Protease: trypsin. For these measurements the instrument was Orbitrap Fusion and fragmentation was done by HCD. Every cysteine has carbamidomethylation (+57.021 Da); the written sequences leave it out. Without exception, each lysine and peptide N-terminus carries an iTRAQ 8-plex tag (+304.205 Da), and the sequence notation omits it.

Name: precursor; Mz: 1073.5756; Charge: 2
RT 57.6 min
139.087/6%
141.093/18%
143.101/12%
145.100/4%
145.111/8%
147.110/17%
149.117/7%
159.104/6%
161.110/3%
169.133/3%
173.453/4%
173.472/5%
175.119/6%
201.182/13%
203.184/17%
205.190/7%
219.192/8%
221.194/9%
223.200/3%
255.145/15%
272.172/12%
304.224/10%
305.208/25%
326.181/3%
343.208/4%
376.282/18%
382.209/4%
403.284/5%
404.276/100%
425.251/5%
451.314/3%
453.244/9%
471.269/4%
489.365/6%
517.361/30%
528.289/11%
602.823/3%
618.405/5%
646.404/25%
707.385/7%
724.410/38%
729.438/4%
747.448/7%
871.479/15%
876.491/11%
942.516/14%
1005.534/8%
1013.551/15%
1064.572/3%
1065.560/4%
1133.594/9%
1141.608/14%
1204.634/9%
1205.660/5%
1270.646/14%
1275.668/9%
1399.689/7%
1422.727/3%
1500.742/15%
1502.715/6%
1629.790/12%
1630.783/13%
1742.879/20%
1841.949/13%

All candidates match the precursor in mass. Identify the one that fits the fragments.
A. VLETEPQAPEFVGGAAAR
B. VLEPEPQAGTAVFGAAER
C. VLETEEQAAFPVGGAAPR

Candidate C, VLETEEQAAFPVGGAAPR. Tally of matched b and y ions: 11 for A, 7 for B and 25 for C.

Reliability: 0.99
Interpreted peaks: {"175.12": "y1+", "272.17": "y2+", "343.21": "y3+", "471.27": "y5+", "528.29": "y6+", "724.41": "y8+", "871.48": "y9+", "942.52": "y10+", "1013.55": "y11+", "1141.61": "y12+", "1270.65": "y13+", "1399.69": "y14+", "1500.74": "y15+", "1629.79": "y16+", "1742.88": "y17+", "404.28": "b1+", "517.36": "b2+", "646.40": "b3+", "747.45": "b4+", "876.49": "b5+", "1005.53": "b6+", "1133.59": "b7+", "1204.63": "b8+", "1275.67": "b9+", "1422.73": "b10+", "255.15": "y2-NH3+", "326.18": "y3-NH3+", "707.39": "y8-NH3+", "729.44": "b4-H2O+", "376.28": "a1+", "489.37": "a2+", "618.41": "a3+", "1064.57": "precursor-H2O++", "382.21": "internal PVGGA", "453.24": "internal PVGGAA", "1630.78": "y16+ 13C"}